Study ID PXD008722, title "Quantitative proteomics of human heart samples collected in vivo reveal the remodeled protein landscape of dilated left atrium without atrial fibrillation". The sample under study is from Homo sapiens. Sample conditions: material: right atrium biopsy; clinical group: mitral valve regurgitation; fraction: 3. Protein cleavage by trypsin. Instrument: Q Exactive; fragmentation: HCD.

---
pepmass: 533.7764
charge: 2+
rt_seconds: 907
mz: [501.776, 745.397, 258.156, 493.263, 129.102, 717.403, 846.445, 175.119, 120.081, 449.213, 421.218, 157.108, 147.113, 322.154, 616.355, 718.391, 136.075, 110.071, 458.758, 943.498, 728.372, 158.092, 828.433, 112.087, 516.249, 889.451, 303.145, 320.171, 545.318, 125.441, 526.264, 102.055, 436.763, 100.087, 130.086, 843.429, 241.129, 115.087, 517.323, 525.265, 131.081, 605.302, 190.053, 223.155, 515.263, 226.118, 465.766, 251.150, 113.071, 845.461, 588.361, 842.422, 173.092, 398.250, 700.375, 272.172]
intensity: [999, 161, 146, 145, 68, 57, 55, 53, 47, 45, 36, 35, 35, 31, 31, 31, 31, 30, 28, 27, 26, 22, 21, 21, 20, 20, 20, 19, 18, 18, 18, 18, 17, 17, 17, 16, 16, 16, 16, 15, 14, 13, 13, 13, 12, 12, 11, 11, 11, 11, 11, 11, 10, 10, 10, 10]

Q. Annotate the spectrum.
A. [(175.12, "y1+ +R"), (322.15, "y2+ +M[Oxidation]"), (398.25, "b3+ +RQL"), (545.32, "b4+ +F"), (616.36, "b5+ +A"), (745.40, "b6+ +E"), (157.11, "y1-H2O+"), (158.09, "y1-NH3+"), (258.16, "y2-CH4SO+"), (605.30, "y5-CH4SO+"), (718.39, "y6-CH4SO+"), (846.45, "y7-CH4SO+"), (728.37, "b6-NH3+"), (828.43, "b7-CH4SO+"), (517.32, "a4+"), (588.36, "a5+"), (717.40, "a6+"), (501.78, "precursor-CH4SO++"), (525.27, "precursor-NH3++"), (102.06, "Imm-E"), (112.09, "Imm-R-NH3"), (120.08, "Imm-F")]

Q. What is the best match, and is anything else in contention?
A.
* RQLFAEM[Oxidation]R (firm, 99%)

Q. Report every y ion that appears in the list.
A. y1 and y2.

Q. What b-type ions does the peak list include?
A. b3, b4, b5 and b6.

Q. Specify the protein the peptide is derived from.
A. Dystrobrevin alpha (DTNA, Q9Y4J8), residues 16 to 23.

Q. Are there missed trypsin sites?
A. Count: 1. Location: after R1.